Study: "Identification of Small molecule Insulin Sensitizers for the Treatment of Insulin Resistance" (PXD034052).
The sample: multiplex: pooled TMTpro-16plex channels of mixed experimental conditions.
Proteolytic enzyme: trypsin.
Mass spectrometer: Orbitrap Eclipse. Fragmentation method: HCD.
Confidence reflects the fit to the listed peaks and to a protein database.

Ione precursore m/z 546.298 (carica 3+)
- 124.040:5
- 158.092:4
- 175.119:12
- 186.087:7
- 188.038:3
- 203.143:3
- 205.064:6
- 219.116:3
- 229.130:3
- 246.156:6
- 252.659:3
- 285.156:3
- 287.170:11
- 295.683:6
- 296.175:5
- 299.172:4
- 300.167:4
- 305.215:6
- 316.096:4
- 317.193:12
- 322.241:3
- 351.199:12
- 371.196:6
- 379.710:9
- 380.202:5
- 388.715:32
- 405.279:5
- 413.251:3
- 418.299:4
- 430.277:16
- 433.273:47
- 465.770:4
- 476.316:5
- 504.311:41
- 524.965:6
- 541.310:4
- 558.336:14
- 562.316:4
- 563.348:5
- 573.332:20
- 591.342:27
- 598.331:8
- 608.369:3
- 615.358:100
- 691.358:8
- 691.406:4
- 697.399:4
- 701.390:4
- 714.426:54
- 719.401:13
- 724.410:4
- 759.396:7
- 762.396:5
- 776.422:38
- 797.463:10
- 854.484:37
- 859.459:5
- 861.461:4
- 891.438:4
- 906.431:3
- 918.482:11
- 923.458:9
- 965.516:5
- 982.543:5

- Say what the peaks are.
  175.119 → y1
246.156 → y2
317.193 → y3
430.277 → y4
558.336 → y5
615.358 → y6
714.426 → y7
861.461 → y8
918.482 → y9
433.273 → b1
504.311 → b2
591.342 → b3
719.401 → b4
776.422 → b5
923.458 → b6
158.092 → y1-NH3
229.130 → y2-NH3
300.167 → y3-NH3
413.251 → y4-NH3
541.310 → y5-NH3
598.331 → y6-NH3
697.399 → y7-NH3
797.463 → y8-CH4SO
854.484 → y9-CH4SO
982.543 → y10-CH4SO
573.332 → b3-H2O
701.390 → b4-H2O
759.396 → b5-NH3
859.459 → b6-CH4SO
906.431 → b6-NH3
405.279 → a1
476.316 → a2
563.348 → a3
691.406 → a4
524.965 → prec-CH4SO+++
186.087 → int. QG
205.064 → int. GM[Oxidation]
285.156 → int. VGQ
299.172 → int. GQL
305.215 → intact tag

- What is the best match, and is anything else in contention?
  [TMTpro]-QASQGM[Oxidation]VGQLAAR
ID confidence: secure

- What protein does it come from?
  RuvB-like 2 (Ruvbl2, Q9WTM5), residues 41 to 53.

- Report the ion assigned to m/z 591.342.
  m/z 591.342 is assigned as b3, that is, the first 3 residues (QAS), charge 1+.

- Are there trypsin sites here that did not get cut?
  Count: 0.

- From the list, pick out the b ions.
  b1, b2, b3, b4, b5 and b6.